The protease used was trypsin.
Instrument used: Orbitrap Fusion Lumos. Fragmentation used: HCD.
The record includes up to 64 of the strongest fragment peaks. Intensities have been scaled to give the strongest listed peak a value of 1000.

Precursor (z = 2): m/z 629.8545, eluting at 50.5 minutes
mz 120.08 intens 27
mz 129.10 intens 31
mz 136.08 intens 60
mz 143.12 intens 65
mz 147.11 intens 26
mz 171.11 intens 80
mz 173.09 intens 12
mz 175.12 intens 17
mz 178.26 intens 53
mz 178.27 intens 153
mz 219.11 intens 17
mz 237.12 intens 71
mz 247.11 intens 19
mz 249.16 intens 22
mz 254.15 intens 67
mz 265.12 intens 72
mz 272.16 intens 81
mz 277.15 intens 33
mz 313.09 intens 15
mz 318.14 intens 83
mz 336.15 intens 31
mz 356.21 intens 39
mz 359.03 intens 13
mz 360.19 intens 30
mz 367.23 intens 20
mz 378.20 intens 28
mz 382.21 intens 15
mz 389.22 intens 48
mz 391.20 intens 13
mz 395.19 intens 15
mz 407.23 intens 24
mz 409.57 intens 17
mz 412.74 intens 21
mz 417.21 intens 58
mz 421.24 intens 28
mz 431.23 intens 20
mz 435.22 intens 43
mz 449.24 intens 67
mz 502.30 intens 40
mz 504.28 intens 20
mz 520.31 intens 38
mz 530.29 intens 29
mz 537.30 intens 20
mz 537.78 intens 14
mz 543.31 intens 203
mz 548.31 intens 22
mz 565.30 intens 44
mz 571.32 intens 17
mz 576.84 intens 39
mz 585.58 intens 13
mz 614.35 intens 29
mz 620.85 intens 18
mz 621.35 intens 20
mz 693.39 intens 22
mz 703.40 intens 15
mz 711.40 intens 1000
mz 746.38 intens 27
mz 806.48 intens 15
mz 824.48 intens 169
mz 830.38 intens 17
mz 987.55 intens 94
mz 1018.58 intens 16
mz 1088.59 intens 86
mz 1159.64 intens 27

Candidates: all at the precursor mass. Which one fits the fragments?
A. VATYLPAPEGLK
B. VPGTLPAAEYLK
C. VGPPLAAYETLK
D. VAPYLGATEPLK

Candidate A. A count of matched b and y ions gives 14 for A, 3 for B, 3 for C and 5 for D.

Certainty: 99%
Peak assignments:
129.10: y1-H2O
136.08: immonium Y
143.12: a2
147.11: y1
171.11: b2
173.09: int. AT
237.12: int. TY-CO
247.11: int. TY-H2O
249.16: int. YL-CO
254.15: b3-H2O
265.12: int. TY
272.16: b3
277.15: int. YL
318.14: int. ATY-H2O
336.15: int. ATY
356.21: y7++
360.19: int. TYL-H2O
378.20: int. TYL
395.19: int. PAPE
407.23: a4
412.74: y8++
417.21: b4-H2O
435.22: b4
449.24: int. ATYL
520.31: a5
530.29: b5-H2O
543.31: y5
548.31: b5
565.30: int. PAPEGL
571.32: y11-H2O++
614.35: y6
620.85: precursor-H2O++
621.35: precursor-H2O++ isotope
693.39: y7-H2O
711.40: y7
806.48: y8-H2O
824.48: y8
987.55: y9
1088.59: y10
1159.64: y11